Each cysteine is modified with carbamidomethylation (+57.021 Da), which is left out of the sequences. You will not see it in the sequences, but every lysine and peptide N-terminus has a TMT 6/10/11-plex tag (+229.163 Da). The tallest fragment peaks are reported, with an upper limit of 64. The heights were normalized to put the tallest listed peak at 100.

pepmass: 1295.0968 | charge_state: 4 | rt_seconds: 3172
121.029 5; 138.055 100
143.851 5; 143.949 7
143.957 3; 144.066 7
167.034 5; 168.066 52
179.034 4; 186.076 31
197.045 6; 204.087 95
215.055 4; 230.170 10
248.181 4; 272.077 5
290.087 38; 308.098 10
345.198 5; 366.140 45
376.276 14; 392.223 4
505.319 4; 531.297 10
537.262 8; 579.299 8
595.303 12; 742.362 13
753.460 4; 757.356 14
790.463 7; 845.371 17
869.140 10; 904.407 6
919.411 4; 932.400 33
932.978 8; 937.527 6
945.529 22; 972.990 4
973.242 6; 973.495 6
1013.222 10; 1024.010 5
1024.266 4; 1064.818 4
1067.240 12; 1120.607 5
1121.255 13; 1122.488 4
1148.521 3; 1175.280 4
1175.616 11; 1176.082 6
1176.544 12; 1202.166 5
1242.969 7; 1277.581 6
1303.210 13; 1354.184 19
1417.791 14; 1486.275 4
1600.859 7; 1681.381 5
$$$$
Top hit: no reliable match
Neutral mass: 5176.358 Da

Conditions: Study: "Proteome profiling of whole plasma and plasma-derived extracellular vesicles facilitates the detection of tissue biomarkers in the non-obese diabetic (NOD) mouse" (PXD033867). Taxonomy: Mus musculus. The sample: strain: NOD; fraction: HiRIEF fraction 02. The proteins were cleaved with trypsin. Measured on Q Exactive HF (HCD).